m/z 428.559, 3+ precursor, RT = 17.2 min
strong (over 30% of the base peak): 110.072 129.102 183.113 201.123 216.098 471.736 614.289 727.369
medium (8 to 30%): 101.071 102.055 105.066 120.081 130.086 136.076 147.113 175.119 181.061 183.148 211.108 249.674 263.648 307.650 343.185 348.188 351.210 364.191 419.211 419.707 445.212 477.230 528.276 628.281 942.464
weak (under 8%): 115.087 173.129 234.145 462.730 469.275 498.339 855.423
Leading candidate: EVISQIHESGGK
Estimated probability: 0.99
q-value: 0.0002; Protein's organism: Anaerostipes caccae; Precursor neutral mass: 1282.655 Da
Peak annotations:
mz,ion
471.736,y9++
129.102,y1-H2O
201.123,a2
614.289,y6
216.098,int. SQ
727.369,y7
110.072,imm(H)
419.707,y8-NH3++
477.230,y5
147.113,y1
101.071,imm(Q)
130.086,y1-NH3
348.188,y4
307.650,y6++
102.055,a1
419.211,y8-H2O++
528.276,y10++
942.464,y9
364.191,y7++
211.108,b2-H2O
855.423,y8
462.730,y9-H2O++

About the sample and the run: The study covers Anaerostipes caccae and Pseudoramibacter alactolyticus. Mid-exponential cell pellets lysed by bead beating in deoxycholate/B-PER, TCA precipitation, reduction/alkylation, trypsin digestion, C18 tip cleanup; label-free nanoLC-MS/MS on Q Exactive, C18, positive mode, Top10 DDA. Recorded for this sample: material: cells; time: mid-exponential phase. Digestion of the proteins employed trypsin. Mass spectrometer Q Exactive, fragmentation HCD.